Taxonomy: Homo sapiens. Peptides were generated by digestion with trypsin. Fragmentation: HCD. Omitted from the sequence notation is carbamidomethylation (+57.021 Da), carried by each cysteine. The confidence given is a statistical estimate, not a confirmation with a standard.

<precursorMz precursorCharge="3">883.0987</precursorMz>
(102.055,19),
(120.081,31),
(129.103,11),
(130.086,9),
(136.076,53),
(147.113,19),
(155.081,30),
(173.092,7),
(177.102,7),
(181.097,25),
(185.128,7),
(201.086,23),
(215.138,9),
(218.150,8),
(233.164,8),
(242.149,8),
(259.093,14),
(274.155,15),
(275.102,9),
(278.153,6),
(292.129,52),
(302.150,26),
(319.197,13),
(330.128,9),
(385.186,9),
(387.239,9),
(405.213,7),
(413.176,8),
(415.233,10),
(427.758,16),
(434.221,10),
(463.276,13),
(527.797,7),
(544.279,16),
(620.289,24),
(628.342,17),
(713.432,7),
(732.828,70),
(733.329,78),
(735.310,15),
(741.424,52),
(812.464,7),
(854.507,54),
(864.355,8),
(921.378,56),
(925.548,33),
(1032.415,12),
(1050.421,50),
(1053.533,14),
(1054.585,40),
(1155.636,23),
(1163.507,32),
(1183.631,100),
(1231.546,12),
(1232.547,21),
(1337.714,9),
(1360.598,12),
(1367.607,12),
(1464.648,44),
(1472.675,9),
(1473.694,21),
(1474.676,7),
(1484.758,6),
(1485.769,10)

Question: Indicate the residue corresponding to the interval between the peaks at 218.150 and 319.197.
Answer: Observed 101.047, residue mass 101.048, matched to threonine (T).

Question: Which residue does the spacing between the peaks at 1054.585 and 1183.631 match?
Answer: A gap of 129.046 fits glutamate (E), residue mass 129.043.

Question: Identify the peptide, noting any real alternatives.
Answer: AARSELLLAEEPGFLEGEDGEDTAK
Estimated confidence: very high

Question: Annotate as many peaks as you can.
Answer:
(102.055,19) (immonium E),
(120.081,31) (immonium F),
(129.103,11) (y1-H2O),
(130.086,9) (y1-NH3),
(136.076,53) (?),
(147.113,19) (y1),
(155.081,30) (int PG),
(173.092,7) (int TA),
(177.102,7) (?),
(181.097,25) (?),
(185.128,7) (int LA),
(201.086,23) (int AE),
(215.138,9) (?),
(218.150,8) (y2),
(233.164,8) (?),
(242.149,8) (?),
(259.093,14) (int EE),
(274.155,15) (?),
(275.102,9) (?),
(278.153,6) (?),
(292.129,52) (?),
(302.150,26) (int PGF),
(319.197,13) (y3),
(330.128,9) (int AEE),
(385.186,9) (?),
(387.239,9) (?),
(405.213,7) (?),
(413.176,8) (?),
(415.233,10) (int PGFL),
(427.758,16) (b8++),
(434.221,10) (y4),
(463.276,13) (b9++),
(527.797,7) (b10++),
(544.279,16) (int PGFLE),
(620.289,24) (y6),
(628.342,17) (b6),
(713.432,7) (a7),
(732.828,70) (y14++),
(733.329,78) (y14++ isotope),
(735.310,15) (y7),
(741.424,52) (b7),
(812.464,7) (?),
(854.507,54) (b8),
(864.355,8) (y8),
(921.378,56) (y9),
(925.548,33) (b9),
(1032.415,12) (y10-H2O),
(1050.421,50) (y10),
(1053.533,14) (?),
(1054.585,40) (b10),
(1155.636,23) (a11),
(1163.507,32) (y11),
(1183.631,100) (b11),
(1231.546,12) (?),
(1232.547,21) (?),
(1337.714,9) (b13),
(1360.598,12) (?),
(1367.607,12) (y13),
(1464.648,44) (y14),
(1472.675,9) (?),
(1473.694,21) (?),
(1474.676,7) (?),
(1484.758,6) (?),
(1485.769,10) (?)

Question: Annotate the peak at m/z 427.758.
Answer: Peak at m/z 427.758, assigned b8++: the first 8 residues (AARSELLL), charge 2+.

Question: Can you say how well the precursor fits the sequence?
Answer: +3.1 ppm, based on a calculated m/z of 883.0960.

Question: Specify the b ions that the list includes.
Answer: b6, b7, b8, b9, b10, b11 and b13.

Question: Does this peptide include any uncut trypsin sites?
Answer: Yes: after R3 (1 in all).